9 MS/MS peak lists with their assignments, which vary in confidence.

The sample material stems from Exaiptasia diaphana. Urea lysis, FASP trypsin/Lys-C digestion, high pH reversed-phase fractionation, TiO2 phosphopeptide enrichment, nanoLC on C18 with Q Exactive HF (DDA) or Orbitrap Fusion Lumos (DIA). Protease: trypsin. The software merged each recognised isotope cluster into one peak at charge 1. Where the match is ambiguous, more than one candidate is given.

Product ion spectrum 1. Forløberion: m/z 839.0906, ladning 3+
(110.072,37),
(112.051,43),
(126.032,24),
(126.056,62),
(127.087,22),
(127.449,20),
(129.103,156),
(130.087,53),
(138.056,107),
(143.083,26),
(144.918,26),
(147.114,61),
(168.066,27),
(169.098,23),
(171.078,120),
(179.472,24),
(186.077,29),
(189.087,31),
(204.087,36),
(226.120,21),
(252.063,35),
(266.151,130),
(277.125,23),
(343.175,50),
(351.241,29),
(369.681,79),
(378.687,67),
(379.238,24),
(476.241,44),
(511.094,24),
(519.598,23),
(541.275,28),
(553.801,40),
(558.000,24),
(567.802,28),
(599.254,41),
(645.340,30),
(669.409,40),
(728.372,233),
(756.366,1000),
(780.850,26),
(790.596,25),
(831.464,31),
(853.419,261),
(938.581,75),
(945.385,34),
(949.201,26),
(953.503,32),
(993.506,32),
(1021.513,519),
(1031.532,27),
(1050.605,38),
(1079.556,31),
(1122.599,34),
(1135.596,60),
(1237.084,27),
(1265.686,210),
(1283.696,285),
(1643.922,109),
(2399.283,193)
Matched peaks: 129.10 = y1-H2O, 130.09 = y1-NH3, 147.11 = y1, 169.10 = int PA, 226.12 = int QP, 266.15 = int PPA, 369.68 = b7-H2O^2, 378.69 = b7^2, 379.24 = int PPAI, 541.28 = b5, 567.80 = b11^2, 669.41 = y6-H3PO4, 728.37 = a7, 756.37 = b7, 831.46 = y16-H3PO4^2, 853.42 = b8, 938.58 = y9-H3PO4, 1021.51 = b10, 1079.56 = b21-H3PO4^2, 1283.70 = y12-H3PO4
Match: RPTGESQPPAISEEGLVRPS[+79.9663]SIK
Certainty: low, 50%
Other candidates: RPTGESQPPAISEEGLVRPSS[+79.9663]IK [very low, 35%]

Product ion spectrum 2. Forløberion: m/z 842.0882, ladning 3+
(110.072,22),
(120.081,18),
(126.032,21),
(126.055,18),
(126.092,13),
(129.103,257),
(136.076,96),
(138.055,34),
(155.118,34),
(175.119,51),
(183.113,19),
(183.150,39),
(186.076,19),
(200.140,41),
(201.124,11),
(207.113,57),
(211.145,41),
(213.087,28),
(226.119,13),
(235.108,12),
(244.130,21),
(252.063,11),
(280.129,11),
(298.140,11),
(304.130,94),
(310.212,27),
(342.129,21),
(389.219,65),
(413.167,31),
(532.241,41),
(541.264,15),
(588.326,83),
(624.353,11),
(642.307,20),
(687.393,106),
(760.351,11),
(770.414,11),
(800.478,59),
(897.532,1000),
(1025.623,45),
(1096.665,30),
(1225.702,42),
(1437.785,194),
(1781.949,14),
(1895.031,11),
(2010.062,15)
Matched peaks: 136.08 = imm Y, 175.12 = y1, 183.15 = int PL-CO, 200.14 = int AK, 207.11 = a2, 211.15 = int PL, 213.09 = int PD, 235.11 = b2, 244.13 = int DK, 304.13 = b3-H3PO4, 310.21 = int PLV, 342.13 = int PDE, 413.17 = int PDEA, 532.24 = b5-H3PO4, 541.26 = int PDEAK, 588.33 = y4, 624.35 = int PLVWQ, 687.39 = y5, 760.35 = b7-H3PO4, 800.48 = y6, 897.53 = y7, 1025.62 = y8, 1096.67 = y9, 1225.70 = y10, 1437.79 = y12, 1781.95 = y15, 1895.03 = y16, 2010.06 = y17
Match: AYS[+79.9663]LDLDKTPDEAKPLVWQVR
Certainty: very high, 99%
Other candidates: nothing close
Precursor error: +0.7 ppm

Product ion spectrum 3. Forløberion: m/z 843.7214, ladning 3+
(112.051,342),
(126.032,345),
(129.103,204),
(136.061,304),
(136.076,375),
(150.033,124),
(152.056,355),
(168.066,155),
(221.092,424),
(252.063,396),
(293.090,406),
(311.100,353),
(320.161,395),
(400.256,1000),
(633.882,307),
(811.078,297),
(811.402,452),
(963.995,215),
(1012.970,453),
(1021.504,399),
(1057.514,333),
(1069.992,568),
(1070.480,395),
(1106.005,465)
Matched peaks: 129.10 = y1-H2O, 136.08 = imm Y, 221.09 = b2, 320.16 = b3, 400.26 = y4, 811.08 = parent-H3PO4^3, 811.40 = y15^2, 1012.97 = y19^2, 1069.99 = y20^2
Match: YGVANSNDSGIGEKES[+79.9663]LDNVPGVK
Certainty: high, 85%
Other candidates: nothing close
Precursor error: -0.3 ppm

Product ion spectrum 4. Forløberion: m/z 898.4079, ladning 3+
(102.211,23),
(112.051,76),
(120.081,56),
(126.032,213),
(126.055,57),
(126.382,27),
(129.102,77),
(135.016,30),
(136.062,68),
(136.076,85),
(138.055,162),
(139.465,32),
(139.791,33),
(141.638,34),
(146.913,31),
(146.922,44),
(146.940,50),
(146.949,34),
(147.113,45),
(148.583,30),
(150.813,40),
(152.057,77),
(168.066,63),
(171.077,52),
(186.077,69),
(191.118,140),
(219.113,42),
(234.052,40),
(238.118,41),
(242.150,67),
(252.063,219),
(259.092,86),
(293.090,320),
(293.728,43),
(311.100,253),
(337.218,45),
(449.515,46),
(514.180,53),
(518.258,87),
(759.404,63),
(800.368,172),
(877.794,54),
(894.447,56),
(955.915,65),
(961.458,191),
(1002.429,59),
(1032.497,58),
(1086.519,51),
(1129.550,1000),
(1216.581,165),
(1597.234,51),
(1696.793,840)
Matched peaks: 120.08 = imm F, 129.10 = y1-H2O, 136.08 = imm Y, 147.11 = y1, 191.12 = a2, 219.11 = b2, 518.26 = y4, 759.40 = y6, 961.46 = y8, 1032.50 = y9, 1129.55 = y10, 1216.58 = y11
Match: FAYS[+79.9663]ASLKNNETASPASDQIQENK
Certainty: very low, 30%
Other candidates: FAYSAS[+79.9663]LKNNETASPASDQIQENK [very low, 25%]; FAYSASLKNNET[+79.9663]ASPASDQIQENK [very low, 20%]; FAY[+79.9663]SASLKNNETASPASDQIQENK [very low, 10%]

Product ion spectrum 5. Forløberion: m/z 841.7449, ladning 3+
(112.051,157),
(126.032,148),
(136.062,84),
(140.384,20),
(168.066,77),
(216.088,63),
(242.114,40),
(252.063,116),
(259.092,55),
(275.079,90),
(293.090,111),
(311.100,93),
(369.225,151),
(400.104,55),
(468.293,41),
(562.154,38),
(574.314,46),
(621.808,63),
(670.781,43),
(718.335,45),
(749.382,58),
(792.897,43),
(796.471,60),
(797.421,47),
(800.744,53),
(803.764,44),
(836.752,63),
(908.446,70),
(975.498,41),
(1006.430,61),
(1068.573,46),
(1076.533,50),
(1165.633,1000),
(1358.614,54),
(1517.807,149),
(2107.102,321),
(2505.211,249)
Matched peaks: 242.11 = b3, 369.23 = y3, 468.29 = y4, 574.31 = y13-H2O^2, 796.47 = y8, 908.45 = b10-H3PO4, 1006.43 = b10, 1068.57 = y12, 1165.63 = y13, 1517.81 = y17
Match: SPGS[+79.9663]PKPSTSPPGTPGGSAASAVVPPR
Certainty: low, 40%
Other candidates: SPGSPKPSTS[+79.9663]PPGTPGGSAASAVVPPR [very low, 25%]; SPGSPKPS[+79.9663]TSPPGTPGGSAASAVVPPR [very low, 15%]; S[+79.9663]PGSPKPSTSPPGTPGGSAASAVVPPR [very low, 5%]

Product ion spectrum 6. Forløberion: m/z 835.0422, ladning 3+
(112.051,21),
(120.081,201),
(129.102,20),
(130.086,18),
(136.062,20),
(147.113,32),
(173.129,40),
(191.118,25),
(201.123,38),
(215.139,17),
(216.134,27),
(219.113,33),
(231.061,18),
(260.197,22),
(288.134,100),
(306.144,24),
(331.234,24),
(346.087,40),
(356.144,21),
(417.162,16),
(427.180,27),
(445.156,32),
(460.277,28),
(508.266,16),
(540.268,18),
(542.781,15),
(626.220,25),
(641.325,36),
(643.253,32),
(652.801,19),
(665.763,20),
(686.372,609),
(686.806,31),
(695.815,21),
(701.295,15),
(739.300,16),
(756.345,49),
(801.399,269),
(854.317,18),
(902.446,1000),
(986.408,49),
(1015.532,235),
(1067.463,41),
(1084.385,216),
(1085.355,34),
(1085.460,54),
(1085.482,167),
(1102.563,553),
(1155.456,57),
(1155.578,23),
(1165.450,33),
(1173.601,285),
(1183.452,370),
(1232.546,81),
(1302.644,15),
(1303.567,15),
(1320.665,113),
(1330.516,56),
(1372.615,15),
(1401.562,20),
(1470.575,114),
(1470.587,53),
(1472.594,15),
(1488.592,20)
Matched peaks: 120.08 = imm F, 129.10 = y1-H2O, 130.09 = y1-NH3, 147.11 = y1, 173.13 = int SI-CO, 191.12 = int FA-CO, 201.12 = int SI, 215.14 = int IT, 216.13 = b2, 219.11 = int FA, 231.06 = int DD, 260.20 = y2, 288.13 = int FAS-H2O, 306.14 = int FAS, 331.23 = y3, 346.09 = int DDD, 356.14 = int PEE, 427.18 = int PEEA, 445.16 = int DDDV, 460.28 = y4, 508.27 = y9^2, 540.27 = int PEEAL, 542.78 = y10-H2O^2, 626.22 = b5, 641.33 = b6-H3PO4, 665.76 = b11^2, 686.37 = y6, 695.82 = b13-H3PO4^2, 739.30 = b6, 756.35 = b7-H3PO4, 801.40 = y7, 902.45 = y8, 986.41 = b9-H3PO4, 1015.53 = y9, 1084.39 = b9, 1085.48 = b10-H3PO4, 1102.56 = y10, 1155.46 = a10, 1155.58 = y11-H2O, 1165.45 = b10-H2O, 1173.60 = y11, 1183.45 = b10, 1232.55 = b11-H3PO4, 1302.64 = y12-H2O, 1303.57 = b12-H3PO4, 1320.67 = y12, 1330.52 = b11, 1401.56 = b12, 1470.58 = b13-H2O, 1488.59 = b13
Match: SKS[+79.9663]QDIDDDVFASITDPEEALK
Certainty: high, 95%
Other candidates: nothing close
Precursor error: -0.1 ppm

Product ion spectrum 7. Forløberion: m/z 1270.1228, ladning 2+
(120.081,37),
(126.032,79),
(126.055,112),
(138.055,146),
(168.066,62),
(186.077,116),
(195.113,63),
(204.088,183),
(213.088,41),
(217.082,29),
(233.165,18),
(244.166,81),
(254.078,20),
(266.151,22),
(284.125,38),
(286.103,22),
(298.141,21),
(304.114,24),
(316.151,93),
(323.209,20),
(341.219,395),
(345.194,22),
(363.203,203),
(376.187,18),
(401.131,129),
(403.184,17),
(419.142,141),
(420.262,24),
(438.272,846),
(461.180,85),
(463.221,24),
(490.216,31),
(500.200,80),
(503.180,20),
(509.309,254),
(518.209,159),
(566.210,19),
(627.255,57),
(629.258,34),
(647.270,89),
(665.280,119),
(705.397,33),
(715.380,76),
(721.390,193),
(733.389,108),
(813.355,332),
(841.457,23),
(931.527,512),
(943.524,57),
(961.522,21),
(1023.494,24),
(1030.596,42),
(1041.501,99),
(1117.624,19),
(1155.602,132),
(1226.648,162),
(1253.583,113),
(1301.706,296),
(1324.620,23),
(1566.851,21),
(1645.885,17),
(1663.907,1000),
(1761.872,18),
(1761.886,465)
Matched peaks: 120.08 = imm F, 195.11 = int PP, 213.09 = int PD, 217.08 = int SE, 244.17 = y2, 266.15 = int APP, 284.13 = int PDA, 286.10 = int SSE-H2O, 298.14 = int SEV-H2O, 304.11 = int SSE, 316.15 = int SEV, 323.21 = y3-H2O, 341.22 = y3, 363.20 = int APPP, 376.19 = int EVF, 401.13 = b4-H2O, 403.18 = int SSEV, 419.14 = b4, 420.26 = y4-H2O, 438.27 = y4, 461.18 = int PPVS[+79.9663], 463.22 = int SEVF, 490.22 = a5, 500.20 = b5-H2O, 509.31 = y5, 518.21 = b5, 647.27 = b6-H2O, 665.28 = b6, 721.39 = y7, 931.53 = y9, 1030.60 = y10, 1117.62 = y11, 1301.71 = y13, 1566.85 = y16-H3PO4, 1663.91 = y17-H3PO4, 1761.89 = y17
Match: DSSEVFIPPVS[+79.9663]PSSVPLPDAPPPK
Certainty: very high, 99%
Other candidates: nothing close
Precursor error: +0.6 ppm

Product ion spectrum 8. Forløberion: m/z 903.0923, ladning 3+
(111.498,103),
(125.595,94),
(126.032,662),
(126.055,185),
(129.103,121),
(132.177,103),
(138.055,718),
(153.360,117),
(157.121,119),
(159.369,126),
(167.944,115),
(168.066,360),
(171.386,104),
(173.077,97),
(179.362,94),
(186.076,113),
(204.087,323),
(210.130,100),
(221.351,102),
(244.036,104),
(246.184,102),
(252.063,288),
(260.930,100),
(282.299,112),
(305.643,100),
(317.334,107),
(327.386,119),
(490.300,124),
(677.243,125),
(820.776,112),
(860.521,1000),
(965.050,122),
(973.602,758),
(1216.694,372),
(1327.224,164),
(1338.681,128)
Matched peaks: 305.64 = b5^2, 490.30 = y4, 860.52 = y8, 973.60 = y9, 1216.69 = y11
Match: KRS[+79.9663]SASSEESGSAM[+15.9949]NELGSLLTTLR
Certainty: very low, 10%
Other candidates: KRSS[+79.9663]ASSEESGSAM[+15.9949]NELGSLLTTLR [very low, 10%]; KRSSAS[+79.9663]SEESGSAM[+15.9949]NELGSLLTTLR [very low, 10%]; KRSSASS[+79.9663]EESGSAM[+15.9949]NELGSLLTTLR [very low, 10%]

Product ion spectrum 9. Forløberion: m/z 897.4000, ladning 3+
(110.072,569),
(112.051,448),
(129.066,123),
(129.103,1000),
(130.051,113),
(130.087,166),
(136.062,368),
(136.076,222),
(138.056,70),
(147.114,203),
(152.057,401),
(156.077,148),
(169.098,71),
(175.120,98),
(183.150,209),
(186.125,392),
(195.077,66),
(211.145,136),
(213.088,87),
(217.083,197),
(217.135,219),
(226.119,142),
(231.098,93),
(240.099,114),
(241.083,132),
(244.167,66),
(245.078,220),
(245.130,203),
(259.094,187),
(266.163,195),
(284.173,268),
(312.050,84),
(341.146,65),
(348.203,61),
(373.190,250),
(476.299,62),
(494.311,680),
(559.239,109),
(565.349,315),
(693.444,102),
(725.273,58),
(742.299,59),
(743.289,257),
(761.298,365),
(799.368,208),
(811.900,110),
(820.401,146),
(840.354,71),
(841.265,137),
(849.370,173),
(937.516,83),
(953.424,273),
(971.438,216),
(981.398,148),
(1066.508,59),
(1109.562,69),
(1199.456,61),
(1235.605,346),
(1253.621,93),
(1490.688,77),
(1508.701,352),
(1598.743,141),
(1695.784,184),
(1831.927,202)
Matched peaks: 110.07 = imm H, 129.10 = y1-H2O, 130.09 = y1-NH3, 147.11 = y1, 169.10 = int AP, 183.15 = int PI-CO, 186.13 = int GK, 211.15 = int PI, 213.09 = int DP, 217.08 = a2, 245.08 = b2, 266.16 = y2-H2O, 284.17 = y2, 348.20 = int PLH, 476.30 = y4-H2O, 494.31 = y4, 559.24 = b5, 565.35 = y5, 693.44 = y6, 743.29 = b7-H2O, 761.30 = b7, 937.52 = y8, 953.42 = b9-H2O, 971.44 = b9, 1066.51 = b10-H2O, 1109.56 = y10, 1235.61 = y12-H2O, 1253.62 = y12, 1508.70 = y15-H3PO4, 1831.93 = y18-H3PO4
Match: DEGKESDPILGT[+79.9663]DGSGDDEKAPLHK
Certainty: low, 45%
Other candidates: DEGKESDPILGTDGS[+79.9663]GDDEKAPLHK [very low, 30%]; DEGKES[+79.9663]DPILGTDGSGDDEKAPLHK [very low, 20%]